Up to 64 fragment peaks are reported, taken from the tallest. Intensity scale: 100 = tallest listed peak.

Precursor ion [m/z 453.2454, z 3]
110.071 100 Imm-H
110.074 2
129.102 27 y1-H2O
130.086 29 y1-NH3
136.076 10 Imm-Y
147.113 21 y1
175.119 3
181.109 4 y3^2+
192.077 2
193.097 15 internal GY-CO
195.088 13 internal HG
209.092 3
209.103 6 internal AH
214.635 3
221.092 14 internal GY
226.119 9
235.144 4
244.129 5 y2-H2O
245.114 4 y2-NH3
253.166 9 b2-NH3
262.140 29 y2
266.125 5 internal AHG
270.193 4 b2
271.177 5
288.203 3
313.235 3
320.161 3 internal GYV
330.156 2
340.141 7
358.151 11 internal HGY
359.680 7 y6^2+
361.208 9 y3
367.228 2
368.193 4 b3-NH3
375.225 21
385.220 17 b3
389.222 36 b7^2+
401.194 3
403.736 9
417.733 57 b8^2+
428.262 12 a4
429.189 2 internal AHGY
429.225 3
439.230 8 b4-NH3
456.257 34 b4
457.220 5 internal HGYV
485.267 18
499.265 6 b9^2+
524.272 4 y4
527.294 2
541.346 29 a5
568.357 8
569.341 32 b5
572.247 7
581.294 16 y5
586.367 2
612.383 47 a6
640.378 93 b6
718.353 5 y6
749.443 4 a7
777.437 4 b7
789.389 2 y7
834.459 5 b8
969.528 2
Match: IRDAIAHGYVDK
Match confidence: confident, 99%
Other contenders: none in contention
Mods: none | Molecular formula: C60H96N18O18 | Explained intensity: 86% | Bond coverage: 10 of 11 | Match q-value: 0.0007 | Observed mass: 1356.714 Da | Residues the ladder does not order: I1-R2

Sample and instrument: In terms of species, the sample is from Scylla paramamosain. The digesting enzyme was trypsin. Measured on Orbitrap Fusion Lumos (HCD).